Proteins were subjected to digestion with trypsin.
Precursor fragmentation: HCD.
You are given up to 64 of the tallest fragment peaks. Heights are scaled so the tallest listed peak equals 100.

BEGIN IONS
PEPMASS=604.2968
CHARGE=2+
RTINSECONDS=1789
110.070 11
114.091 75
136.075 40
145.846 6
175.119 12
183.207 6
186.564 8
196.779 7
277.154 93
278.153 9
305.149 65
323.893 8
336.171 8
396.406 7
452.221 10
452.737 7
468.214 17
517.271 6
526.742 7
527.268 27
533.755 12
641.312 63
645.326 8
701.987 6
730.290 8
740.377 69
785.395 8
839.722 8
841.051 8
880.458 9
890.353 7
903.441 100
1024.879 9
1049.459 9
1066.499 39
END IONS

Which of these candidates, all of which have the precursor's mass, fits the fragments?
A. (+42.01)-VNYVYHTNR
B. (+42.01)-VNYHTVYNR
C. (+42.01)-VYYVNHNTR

Answer: C
The b and y ion matches total 4 for A, 4 for B and 10 for C.

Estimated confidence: 99%
Peaks accounted for: 110.070 H immonium; 114.091 a1; 136.075 Y immonium; 175.119 y1; 277.154 a2; 305.149 b2; 452.221 y7^2+; 468.214 b3; 527.268 y4; 533.755 y8^2+; 641.312 y5; 740.377 y6; 903.441 y7; 1066.499 y8